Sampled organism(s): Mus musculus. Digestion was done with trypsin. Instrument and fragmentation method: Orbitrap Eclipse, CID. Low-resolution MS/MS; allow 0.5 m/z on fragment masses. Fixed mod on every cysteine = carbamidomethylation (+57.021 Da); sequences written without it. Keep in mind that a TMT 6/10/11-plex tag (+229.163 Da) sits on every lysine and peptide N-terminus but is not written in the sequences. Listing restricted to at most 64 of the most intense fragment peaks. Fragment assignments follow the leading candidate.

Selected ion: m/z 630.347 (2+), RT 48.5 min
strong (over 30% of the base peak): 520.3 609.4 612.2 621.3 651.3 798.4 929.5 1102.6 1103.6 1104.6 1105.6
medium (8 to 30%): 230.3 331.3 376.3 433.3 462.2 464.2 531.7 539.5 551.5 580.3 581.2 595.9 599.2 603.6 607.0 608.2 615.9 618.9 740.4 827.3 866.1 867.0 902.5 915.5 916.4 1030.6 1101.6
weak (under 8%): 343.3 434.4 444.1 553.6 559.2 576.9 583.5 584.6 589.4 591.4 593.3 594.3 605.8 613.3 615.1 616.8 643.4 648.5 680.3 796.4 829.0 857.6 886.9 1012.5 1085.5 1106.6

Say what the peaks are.
b1: 331.3
y1: 376.3
y2: 433.3
b2-H2O: 444.1
b2: 462.2
y3: 520.3
b3-H2O: 591.4
b3: 609.4
precursor-H2O++: 621.3
y4: 651.3
b4: 740.4
y5: 798.4
b5: 827.3
y6: 929.5

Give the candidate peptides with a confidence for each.
TMFMSGK
Reliability: confident
Also possible: nothing close

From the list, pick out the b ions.
b1, b2, b3, b4 and b5.

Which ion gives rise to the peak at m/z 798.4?
The peak at m/z 798.4 belongs to y5, i.e. the last 5 residues (FMSGK), charge 1+.

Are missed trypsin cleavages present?
Zero.

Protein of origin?
Metal-response element-binding transcription factor 2 (Mtf2, Q02395), residues 329 to 335.